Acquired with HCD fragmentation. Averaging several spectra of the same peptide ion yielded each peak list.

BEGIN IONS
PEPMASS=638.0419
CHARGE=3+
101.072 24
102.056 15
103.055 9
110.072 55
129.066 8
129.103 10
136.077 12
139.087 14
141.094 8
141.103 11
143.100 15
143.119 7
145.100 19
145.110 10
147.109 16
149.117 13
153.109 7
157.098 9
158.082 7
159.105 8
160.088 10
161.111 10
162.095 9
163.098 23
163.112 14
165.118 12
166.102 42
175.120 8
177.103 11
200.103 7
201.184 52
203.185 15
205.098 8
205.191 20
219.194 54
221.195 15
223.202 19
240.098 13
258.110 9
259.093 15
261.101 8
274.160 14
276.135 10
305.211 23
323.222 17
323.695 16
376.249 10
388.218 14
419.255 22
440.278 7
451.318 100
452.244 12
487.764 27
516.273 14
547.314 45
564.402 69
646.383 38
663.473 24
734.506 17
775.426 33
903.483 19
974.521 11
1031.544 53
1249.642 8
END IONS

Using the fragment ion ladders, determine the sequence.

With m/z 638.0419 and charge 3+, the precursor has a neutral mass of 1911.104 Da.

Stepping through the y ions from the C-terminus, beginning from water plus a proton (19.018):
y1 451.318: +432.300 = K(+304.21)
y2 564.402: +113.084 = L/I
y3 663.473: +99.071 = V
y4 734.506: +71.033 = A
The last y ion falls 1177.61 short of MH+, which corresponds to an open gap

Reading from the N-terminal end, the b series starts at a proton (1.007):
b1 419.255: +418.248 = N with the terminal +304.21
b2 547.314: +128.059 = Q
b3 646.383: +99.069 = V
b4 775.426: +129.043 = E
b5 903.483: +128.057 = Q
b6 974.521: +71.038 = A
b7 1031.544: +57.023 = G
b9 1249.642: +218.098 = possibly A + F (order not shown)
What is left from the last b ion to MH+ less water: 644.46 = an open gap

b 1031.544 plus y 734.506 differs from the neutral mass plus two protons by 147.07 = F

Sequence matched: [+304.2054]-NQVEQAGFAVLK[+304.2054] (theoretical mass 1911.104 Da). Telling L from I takes more than these masses.

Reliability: 99%
Peaks accounted for:
immonium Q 101.072
immonium E 102.056
int AGF 276.135
tag ion 305.211
b1 419.255
y1 451.318
b2 547.314
y2 564.402
b3 646.383
y3 663.473
y4 734.506
b4 775.426
b5 903.483
b6 974.521
b7 1031.544
b9 1249.642